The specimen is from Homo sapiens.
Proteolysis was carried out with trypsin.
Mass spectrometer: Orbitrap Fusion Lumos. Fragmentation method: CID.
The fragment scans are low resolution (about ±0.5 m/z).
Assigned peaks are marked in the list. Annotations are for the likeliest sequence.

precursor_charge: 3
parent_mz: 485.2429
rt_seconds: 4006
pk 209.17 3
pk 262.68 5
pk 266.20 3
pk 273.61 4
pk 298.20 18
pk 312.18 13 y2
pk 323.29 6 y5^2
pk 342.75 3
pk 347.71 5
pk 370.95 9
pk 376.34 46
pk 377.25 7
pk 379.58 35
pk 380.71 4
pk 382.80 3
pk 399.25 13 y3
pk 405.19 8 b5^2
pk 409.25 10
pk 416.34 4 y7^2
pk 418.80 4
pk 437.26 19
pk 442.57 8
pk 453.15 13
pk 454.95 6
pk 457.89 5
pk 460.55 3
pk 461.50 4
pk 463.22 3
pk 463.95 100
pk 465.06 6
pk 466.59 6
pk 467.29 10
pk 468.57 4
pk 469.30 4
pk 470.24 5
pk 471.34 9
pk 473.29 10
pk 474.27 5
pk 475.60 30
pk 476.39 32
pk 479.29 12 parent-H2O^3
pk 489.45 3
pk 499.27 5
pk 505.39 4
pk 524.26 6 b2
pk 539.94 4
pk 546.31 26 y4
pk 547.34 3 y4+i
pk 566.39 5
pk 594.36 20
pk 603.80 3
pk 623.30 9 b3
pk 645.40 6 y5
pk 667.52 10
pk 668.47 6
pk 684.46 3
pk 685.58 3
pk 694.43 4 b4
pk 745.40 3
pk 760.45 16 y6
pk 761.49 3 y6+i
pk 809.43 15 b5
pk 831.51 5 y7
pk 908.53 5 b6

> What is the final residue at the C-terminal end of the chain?
R (arginine).

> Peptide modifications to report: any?
Affirmative: a TMT 6/10/11-plex tag on the N-terminus, oxidation on M1 and oxidation on M2.

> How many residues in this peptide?
Its length is 10 residues.

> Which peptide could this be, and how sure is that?
(tmt)-M(ox)M(ox)VADVFSHR (secure, 99%)

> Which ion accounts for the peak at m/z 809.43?
It is b5 at m/z 809.43: the first 5 residues (MMVAD), charge 1+.

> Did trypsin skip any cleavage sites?
None present.

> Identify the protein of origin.
Ubiquitin carboxyl-terminal hydrolase 11 (USP11, P51784), residues 540 to 549.

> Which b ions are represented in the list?
b2, b3, b4, b5 and b6.